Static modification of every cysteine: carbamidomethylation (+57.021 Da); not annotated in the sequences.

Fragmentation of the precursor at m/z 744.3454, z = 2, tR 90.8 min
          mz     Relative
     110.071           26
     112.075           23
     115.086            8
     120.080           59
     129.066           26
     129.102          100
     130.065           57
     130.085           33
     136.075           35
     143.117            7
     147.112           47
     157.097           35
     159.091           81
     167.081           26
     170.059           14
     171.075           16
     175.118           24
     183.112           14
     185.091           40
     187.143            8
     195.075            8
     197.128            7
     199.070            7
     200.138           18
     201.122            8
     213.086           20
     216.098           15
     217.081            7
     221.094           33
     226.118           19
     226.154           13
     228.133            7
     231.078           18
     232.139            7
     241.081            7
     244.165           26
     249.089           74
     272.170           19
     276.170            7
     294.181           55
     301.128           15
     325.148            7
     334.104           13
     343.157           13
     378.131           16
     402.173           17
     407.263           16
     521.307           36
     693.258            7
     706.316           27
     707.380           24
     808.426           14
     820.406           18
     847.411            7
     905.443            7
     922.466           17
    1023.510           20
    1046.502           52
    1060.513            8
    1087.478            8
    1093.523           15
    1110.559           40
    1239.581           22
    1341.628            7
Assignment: M[Oxidation]TESTNTWNIFK, 99%
Mods: oxidation on M1 | Theoretical neutral mass: 1486.6762 Da | Mass error: +0.0 ppm | Share of listed intensity explained: 58% | Backbone bonds with an ion: 10 of 11 | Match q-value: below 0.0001 | Taxon: Mytilus edulis | Observed mass: 1486.676 Da | Order not fixed by the main ion series: M1-T2
Peaks accounted for: imm. F at 120.08, y(1)-H2O at 129.10, y(1)-NH3 at 130.09, y(1) at 147.11, imm. W at 159.09, b(2)-CH4SO at 185.09, internal ES-H2O at 199.07, internal NI-CO at 200.14, internal TN at 216.10, internal ES at 217.08, a(2) at 221.09, internal NI at 228.13, b(2)-H2O at 231.08, b(2) at 249.09, y(2)-H2O at 276.17, y(2) at 294.18, internal WN at 301.13, b(3) at 378.13, internal NTW at 402.17, y(3) at 407.26, y(4) at 521.31, y(5) at 707.38, y(6) at 808.43, y(7)-NH3 at 905.44, y(7) at 922.47, y(8) at 1023.51, y(9)-NH3 at 1093.52, y(9) at 1110.56, y(10) at 1239.58

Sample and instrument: The specimen is from Mytilus edulis. The sample: material: digestive gland mitochondria; extract: phosphoprotein enrichment; treatment: normoxic control. Proteins were digested with trypsin. Note that the instrument was Q Exactive.